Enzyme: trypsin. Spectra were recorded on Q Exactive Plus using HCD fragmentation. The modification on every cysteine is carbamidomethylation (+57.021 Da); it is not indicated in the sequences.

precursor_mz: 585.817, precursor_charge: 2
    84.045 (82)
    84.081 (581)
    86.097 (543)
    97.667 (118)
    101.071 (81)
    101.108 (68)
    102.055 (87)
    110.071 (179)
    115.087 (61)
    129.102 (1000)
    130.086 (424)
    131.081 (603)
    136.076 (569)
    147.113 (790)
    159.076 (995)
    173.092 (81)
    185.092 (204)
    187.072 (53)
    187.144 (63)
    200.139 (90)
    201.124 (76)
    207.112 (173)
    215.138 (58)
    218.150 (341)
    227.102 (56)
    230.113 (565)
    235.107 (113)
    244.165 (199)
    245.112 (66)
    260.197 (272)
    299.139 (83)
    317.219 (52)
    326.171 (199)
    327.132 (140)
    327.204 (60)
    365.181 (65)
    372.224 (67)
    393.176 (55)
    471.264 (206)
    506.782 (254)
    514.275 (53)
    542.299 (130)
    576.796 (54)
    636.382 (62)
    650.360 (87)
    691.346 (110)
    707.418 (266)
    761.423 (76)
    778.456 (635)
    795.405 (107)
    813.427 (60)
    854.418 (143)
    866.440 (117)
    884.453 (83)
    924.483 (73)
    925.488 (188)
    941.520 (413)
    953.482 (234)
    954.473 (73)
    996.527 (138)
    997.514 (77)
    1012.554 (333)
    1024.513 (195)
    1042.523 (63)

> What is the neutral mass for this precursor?
1169.619 Da, calculated as (m/z − 1.00728) × 2.

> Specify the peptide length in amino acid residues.
The peptide is 11 residues long.

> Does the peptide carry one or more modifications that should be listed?
None.

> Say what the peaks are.
y1	147.113
y2	218.150
y3	317.219
y5	636.382
y6	707.418
y7	778.456
y8	941.520
y8(2+)	471.264
y9	1012.554
y9(2+)	506.782
y10(2+)	542.299
b2	159.076
b3	230.113
b4	393.176
b7	691.346
b8	854.418
b9	953.482
b10	1024.513
y1-H2O	129.102
y1-NH3	130.086
y2-H2O	200.139
y2-NH3	201.124
y7-NH3	761.423
a2	131.081
a4	365.181
a9	925.488
a10	996.527
internal AY-CO	207.112
internal AY	235.107
imm. K-NH3	84.081
imm. K	101.108
imm. Y	136.076

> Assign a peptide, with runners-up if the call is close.
SAAYAARYVAK - firm, 99%

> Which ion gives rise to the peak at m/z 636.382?
It is y5 at m/z 636.382: the last 5 residues (RYVAK), charge 1+.

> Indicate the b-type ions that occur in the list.
b2, b3, b4, b7, b8, b9 and b10.

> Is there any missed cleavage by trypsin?
1 found, after R7.

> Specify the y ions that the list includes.
y1, y2, y3, y5, y6, y7, y8, y9 and y10.